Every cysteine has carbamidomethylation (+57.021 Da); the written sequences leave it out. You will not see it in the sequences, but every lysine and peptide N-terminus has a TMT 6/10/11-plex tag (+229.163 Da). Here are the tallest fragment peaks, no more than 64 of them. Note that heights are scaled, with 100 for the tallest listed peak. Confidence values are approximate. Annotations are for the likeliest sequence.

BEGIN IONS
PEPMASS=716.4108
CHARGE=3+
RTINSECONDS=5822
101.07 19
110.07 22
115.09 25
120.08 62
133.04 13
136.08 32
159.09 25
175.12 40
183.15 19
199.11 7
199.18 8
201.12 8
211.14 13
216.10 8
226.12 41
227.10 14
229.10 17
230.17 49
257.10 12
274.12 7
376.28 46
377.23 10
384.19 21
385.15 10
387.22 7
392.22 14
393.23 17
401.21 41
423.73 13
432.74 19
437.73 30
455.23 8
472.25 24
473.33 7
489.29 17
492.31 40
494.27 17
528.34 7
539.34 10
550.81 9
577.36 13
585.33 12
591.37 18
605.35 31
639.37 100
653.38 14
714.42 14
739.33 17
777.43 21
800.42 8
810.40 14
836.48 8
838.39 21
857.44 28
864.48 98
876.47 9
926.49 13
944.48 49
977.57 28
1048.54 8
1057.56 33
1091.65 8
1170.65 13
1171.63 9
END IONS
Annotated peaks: 101.07 immonium Q, 120.08 immonium F, 136.08 immonium Y, 175.12 y1, 199.11 internal PE-CO, 201.12 internal LS, 216.10 internal SQ, 226.12 internal PQ, 227.10 internal PE, 230.17 tag ion, 384.19 y3-NH3, 393.23 b1, 401.21 y3, 455.23 y4-NH3, 472.25 y4, 492.31 b2, 585.33 y5, 639.37 b3, 800.42 y7, 857.44 y8, 864.48 b5, 944.48 y9, 977.57 b6, 1057.56 y10, 1170.65 y11
Putative peptide: YVFPQIILSGSQLAPER (prob. 0.99)
Molecular formula: C97[13C]4H160N23[15N]O27
Share of listed intensity explained: 57%
Protein's organism: Felis catus
Looks chimeric with: DFLPSSVTFSWNYK (3+, m/z 717.05): 376.28 y1, 539.34 y2, 605.35 b3, 653.38 y3, 876.47 b6, 926.49 y5

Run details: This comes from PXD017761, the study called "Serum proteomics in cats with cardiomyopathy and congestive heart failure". Organism: Felis catus. The study looks for serum protein biomarkers of feline primary cardiomyopathy with congestive heart failure. Serum from cats with cardiomyopathy and congestive heart failure, cats with asymptomatic cardiomyopathy and healthy cats was compared by TMT-based quantitative proteomics. Each run is a TMT sixplex pool of five samples plus a pooled internal standard. Proteolysis was carried out with trypsin. MS/MS acquired on Q Exactive.